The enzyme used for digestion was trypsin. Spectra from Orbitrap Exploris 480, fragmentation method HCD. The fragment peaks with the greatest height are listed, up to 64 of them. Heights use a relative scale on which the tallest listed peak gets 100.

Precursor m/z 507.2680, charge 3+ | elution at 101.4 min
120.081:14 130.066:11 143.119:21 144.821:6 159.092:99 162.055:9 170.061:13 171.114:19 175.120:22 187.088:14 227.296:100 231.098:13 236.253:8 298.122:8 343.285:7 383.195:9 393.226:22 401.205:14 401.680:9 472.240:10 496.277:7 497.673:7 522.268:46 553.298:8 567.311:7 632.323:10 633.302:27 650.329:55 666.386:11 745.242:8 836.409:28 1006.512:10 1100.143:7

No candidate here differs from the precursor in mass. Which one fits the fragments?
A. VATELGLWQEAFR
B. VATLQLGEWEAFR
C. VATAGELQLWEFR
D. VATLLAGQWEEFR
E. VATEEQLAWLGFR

Answer: A
How many b and y ions match? 8 for A, 4 for B, 3 for C, 2 for D and 3 for E.

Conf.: 99%
Peak labels:
159.092: W immonium
650.329: y5
522.268: y4
836.409: y6
633.302: y5-NH3
393.226: y3
175.120: y1
143.119: a2
171.114: b2
401.205: b4
120.081: F immonium
231.098: TE internal
666.386: b7-H2O
1006.512: y8
632.323: y5-H2O
383.195: b4-H2O
553.298: b6-H2O
496.277: b5-H2O